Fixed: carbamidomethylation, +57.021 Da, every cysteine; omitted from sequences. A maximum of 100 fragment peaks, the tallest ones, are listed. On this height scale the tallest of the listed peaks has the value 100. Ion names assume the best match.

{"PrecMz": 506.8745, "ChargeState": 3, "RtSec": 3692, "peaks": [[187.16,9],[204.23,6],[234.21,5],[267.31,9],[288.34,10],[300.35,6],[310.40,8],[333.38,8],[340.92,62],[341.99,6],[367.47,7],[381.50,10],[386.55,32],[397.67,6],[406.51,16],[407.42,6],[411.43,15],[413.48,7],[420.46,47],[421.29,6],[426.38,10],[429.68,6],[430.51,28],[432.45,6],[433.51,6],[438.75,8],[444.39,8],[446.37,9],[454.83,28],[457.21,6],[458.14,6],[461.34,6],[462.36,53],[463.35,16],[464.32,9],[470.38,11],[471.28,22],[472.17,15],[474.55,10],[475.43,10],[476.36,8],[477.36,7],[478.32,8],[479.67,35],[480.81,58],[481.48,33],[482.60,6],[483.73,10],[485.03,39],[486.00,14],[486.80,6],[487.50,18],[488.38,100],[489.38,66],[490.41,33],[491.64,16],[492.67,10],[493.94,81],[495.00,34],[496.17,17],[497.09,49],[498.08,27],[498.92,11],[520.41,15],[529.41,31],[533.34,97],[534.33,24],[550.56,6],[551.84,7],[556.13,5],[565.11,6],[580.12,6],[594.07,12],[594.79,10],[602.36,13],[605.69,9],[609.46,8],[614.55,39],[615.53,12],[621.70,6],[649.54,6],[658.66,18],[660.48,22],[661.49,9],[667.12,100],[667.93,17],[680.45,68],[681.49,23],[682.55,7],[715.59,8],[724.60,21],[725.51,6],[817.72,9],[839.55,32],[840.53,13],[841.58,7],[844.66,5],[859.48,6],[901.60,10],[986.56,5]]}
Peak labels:
  234.21 y2
  381.50 y3
  420.46 y7^2
  493.94 y8^2
  533.34 b5
  680.45 b6
  681.49 b6+i
  724.60 y12^2
  839.55 y7
  986.56 y8
Best candidate: AATECM[Oxidation]CNLAM[Oxidation]SK
Certainty: 95%
Mods: oxidation on M6 and oxidation on M11
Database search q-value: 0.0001
Neutral mass: 1517.602 Da
Residues the ladder does not order: A2-C5, C7-A10, S12-K13

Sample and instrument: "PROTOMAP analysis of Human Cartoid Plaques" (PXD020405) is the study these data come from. Species of origin: Homo sapiens. The enzyme used for digestion was trypsin. How were the ions fragmented? By CID. Fragments were measured at unit resolution, so match them within 0.5 m/z.